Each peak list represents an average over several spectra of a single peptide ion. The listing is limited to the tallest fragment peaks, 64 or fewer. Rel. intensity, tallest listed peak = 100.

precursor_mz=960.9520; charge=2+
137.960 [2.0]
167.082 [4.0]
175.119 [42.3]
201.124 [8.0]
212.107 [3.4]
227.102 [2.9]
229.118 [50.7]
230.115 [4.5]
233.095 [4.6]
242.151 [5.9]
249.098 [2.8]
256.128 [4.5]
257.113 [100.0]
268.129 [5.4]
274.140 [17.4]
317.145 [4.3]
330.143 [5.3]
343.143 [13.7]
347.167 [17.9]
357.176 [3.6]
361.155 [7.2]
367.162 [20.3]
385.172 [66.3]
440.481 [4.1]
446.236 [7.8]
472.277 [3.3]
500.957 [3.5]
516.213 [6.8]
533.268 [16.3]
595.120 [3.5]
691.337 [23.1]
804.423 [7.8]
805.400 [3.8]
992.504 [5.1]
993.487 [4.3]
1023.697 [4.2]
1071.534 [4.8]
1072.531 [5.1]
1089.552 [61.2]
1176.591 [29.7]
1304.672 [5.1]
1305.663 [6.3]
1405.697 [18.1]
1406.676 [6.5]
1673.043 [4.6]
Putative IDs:
1. D[Formyl]IQMTQSPSTLSASVGDR (very strong)
Modifications: formylation on D1
Formula: C77H129N23O32S
Theoretical neutral mass: 1919.8895 Da
Cleavages seen: 12 of 17
Stretches of unproven order: D1-I2, T5-Q6, S9-T10, S12-A13, G16-D17
Annotation: 175.119 is y1, 347.167 is y3, 446.236 is y4, 533.268 is y5, 691.337 is y7, 804.423 is y8, 992.504 is y10, 1089.552 is y11, 1176.591 is y12, 1405.697 is y14, 257.113 is b2, 385.172 is b3, 516.213 is b4, 330.143 is y3-NH3, 1072.531 is y11-NH3, 367.162 is b3-H2O, 229.118 is a2, 357.176 is a3, 201.124 is internal-LS, 212.107 is internal-TQ-H2O, 230.115 is internal-TQ, 233.095 is internal-MT, 242.151 is internal-IQ, 317.145 is internal-TQS, 343.143 is internal-QMT-H2O, 361.155 is internal-QMT

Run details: Fragmented by HCD.